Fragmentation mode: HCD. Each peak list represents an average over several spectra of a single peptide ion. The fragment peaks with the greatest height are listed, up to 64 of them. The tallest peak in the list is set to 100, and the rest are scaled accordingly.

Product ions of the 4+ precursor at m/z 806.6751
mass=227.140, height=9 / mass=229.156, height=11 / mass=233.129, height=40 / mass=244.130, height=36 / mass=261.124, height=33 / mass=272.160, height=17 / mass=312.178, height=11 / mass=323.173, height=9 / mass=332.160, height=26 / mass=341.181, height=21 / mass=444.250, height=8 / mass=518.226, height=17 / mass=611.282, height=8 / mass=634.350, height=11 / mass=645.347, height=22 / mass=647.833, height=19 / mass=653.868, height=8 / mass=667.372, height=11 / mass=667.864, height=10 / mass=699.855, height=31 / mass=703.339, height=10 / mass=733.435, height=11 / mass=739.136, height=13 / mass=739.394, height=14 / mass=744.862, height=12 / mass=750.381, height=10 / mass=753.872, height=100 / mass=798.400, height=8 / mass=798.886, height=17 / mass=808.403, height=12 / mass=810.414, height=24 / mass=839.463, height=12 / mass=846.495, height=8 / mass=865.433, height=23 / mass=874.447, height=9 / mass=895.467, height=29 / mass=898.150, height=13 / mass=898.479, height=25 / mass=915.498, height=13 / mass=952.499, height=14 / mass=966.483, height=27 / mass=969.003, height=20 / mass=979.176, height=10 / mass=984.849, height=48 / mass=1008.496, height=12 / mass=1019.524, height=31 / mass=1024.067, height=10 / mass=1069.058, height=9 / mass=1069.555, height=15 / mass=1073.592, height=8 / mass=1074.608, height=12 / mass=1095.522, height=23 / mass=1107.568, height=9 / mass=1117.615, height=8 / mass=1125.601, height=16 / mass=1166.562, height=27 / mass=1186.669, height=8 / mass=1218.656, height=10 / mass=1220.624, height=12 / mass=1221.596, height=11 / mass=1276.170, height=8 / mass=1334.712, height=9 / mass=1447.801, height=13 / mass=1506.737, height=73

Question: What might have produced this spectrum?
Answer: SAIPYAADGKLVTFGIIPDKAETGYGYIHR
Match confidence: 99%

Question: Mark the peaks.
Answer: y2 +HR (312.18); y5 +GYI (645.35); y7 +GY (865.43); y8 +T (966.48); y9 +E (1095.52); y10 +A (1166.56); y11++ +K (647.83); y13 +PD (1506.74); y13++ (753.87); y14++ +I (810.41); y16++ +GI (895.47); y17++ +F (969.00); y18++ +T (1019.52); y19++ +V (1069.06); y20++ +L (1125.60); y25+++ (898.15); y26+++ +Y (952.50); y27+++ +P (984.85); b3 +SAI (272.16); y13-H2O++ (744.86); PY-CO internal (233.13); DK internal (244.13); PY internal (261.12); PYA internal (332.16); PDK internal (341.18); PYAAD internal (518.23); y25+++ isotope (898.48); y19++ isotope (1069.56)

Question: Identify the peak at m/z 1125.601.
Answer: That peak, m/z 1125.601, is y20++: the last 20 residues (LVTFGIIPDKAETGYGYIHR), charge 2+.